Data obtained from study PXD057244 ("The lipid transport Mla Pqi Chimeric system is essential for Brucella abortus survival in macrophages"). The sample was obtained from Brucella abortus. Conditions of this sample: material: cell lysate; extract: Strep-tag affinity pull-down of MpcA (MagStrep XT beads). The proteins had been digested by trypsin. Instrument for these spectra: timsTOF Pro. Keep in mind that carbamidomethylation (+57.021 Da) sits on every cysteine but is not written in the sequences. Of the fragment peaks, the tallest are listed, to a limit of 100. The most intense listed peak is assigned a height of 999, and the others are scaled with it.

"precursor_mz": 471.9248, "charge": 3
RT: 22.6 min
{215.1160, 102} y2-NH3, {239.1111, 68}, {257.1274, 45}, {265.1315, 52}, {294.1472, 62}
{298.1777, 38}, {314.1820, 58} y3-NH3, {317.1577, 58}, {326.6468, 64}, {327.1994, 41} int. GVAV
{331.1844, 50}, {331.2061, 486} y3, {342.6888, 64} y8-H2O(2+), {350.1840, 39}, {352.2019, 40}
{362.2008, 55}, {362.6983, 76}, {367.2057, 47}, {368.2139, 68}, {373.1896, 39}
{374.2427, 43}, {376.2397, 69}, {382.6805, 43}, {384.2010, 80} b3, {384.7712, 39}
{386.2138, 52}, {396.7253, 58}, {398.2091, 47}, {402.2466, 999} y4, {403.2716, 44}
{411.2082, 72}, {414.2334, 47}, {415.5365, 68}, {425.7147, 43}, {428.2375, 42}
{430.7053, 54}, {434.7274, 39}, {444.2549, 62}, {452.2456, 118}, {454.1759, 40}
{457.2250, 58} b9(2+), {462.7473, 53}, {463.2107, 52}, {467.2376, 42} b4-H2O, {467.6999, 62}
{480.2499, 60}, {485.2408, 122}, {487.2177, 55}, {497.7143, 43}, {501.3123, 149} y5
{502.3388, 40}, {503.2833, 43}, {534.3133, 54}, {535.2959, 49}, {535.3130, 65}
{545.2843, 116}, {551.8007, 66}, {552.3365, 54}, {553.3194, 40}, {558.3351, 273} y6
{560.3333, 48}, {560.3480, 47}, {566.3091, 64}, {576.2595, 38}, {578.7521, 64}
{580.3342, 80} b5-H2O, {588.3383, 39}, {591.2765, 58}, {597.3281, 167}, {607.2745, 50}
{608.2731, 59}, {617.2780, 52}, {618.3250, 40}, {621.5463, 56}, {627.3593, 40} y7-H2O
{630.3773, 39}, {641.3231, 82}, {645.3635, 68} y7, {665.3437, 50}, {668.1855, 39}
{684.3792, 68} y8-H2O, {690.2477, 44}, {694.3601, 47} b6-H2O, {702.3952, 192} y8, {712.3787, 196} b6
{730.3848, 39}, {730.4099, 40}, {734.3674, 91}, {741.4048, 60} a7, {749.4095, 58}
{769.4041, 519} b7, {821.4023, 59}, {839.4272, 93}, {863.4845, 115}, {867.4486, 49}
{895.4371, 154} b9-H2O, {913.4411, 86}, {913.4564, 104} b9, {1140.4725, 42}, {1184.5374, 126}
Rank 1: FVHTLNGSGVAVGR - near certain, 99%
Modified residues: none | Theoretical neutral mass: 1412.7524 Da | Mass error: +0.1 ppm | Share of listed intensity explained: 46% | Bonds covered: 7 of 13 | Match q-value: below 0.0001 | From protein: Serine--tRNA ligase (serS, Q57DM2) | Residues: 378-391 | Protein's organism: Brucella abortus | Precursor neutral mass: 1412.753 Da